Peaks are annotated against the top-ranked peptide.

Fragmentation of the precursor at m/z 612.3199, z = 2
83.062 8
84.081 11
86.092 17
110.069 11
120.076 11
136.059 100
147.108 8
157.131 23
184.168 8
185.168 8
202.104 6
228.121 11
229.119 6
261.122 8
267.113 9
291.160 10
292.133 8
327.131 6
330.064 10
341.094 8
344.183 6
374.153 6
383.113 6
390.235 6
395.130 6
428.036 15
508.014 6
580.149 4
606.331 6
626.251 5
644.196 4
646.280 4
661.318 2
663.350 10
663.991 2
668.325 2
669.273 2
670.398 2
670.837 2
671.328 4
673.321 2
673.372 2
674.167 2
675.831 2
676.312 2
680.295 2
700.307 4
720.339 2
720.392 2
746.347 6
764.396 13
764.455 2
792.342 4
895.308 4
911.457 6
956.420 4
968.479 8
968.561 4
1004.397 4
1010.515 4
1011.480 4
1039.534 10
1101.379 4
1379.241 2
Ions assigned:
y1 147.108
y3 291.160
y4 390.235
y6 606.331
y7 663.350
y8 764.396
y9 911.457
y10 968.479
y11 1039.534
y7-NH3 646.280
y8-H2O 746.347
a2 157.131
immonium K-NH3 84.081
Peptide: ALAGFTGSEVGSK
Assignment confidence: high
Alternatives: none found
Calculated monoisotopic mass: 1222.6194 Da; Explained intensity: 25%; Cleavages seen: 9 of 12; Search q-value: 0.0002; Precursor neutral mass: 1222.625 Da; Residues whose order the peaks leave open: A1-L2, S8-E9, G11-S12

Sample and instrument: Protease: trypsin.